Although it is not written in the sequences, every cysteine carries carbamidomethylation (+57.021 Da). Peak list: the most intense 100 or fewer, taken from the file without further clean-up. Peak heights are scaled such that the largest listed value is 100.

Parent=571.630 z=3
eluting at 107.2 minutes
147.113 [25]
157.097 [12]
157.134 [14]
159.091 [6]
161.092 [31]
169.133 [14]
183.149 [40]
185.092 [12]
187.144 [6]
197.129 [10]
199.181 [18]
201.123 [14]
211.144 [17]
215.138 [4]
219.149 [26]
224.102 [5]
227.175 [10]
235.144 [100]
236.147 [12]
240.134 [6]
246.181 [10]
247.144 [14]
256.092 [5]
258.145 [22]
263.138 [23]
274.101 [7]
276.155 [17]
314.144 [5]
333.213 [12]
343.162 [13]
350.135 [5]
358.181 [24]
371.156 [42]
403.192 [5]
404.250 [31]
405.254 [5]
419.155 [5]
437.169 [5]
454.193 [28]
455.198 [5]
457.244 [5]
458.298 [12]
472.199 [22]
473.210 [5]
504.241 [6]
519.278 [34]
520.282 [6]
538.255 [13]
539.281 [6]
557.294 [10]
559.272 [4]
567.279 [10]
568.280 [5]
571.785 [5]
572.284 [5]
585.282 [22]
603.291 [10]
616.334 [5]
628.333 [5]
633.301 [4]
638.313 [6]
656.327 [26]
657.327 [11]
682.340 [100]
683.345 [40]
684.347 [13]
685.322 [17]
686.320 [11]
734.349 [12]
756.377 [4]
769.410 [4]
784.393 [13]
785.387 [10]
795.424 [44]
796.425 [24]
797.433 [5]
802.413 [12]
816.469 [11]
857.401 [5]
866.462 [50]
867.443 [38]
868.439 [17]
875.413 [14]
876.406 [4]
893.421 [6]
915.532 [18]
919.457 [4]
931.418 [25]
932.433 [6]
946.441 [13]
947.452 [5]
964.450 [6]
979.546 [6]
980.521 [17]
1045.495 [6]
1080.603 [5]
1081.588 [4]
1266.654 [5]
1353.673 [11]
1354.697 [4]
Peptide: YVPSGETLAIYDASVK
ID confidence: firm
Calculated mass: 1711.8669 Da
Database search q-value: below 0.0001
Protein match: Aconitate hydratase (B9G79_03475, A0A1Z3N5E4)
Organism: Bdellovibrio bacteriovorus
Observed mass: 1711.868 Da
Stretches of unproven order: Y1-V2, P3-S4
Annotated peaks:
147.113: y1
235.144: a2
236.147: a2+i
240.134: internal-ASV-H2O
246.181: y2
256.092: internal-SGE-H2O
258.145: internal-ASV
263.138: b2
274.101: internal-SGE
333.213: y3
350.135: internal-YDA
371.156: internal-PSGE
404.250: y4
405.254: y4+i
437.169: internal-YDAS
504.241: b5
519.278: y5
520.282: y5+i
682.340: y6
683.345: y6+i
684.347: y6+2i
795.424: y7
796.425: y7+i
797.433: y7+2i
866.462: y8
979.546: y9
1080.603: y10
1266.654: y12

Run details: Experimental condition: organism: Bdellovibrio bacteriovorus; material: cells; extract: whole cell extract; method: Q Exactive, HCD, 120 min gradient. Protein cleavage by trypsin. Dissociation method: HCD.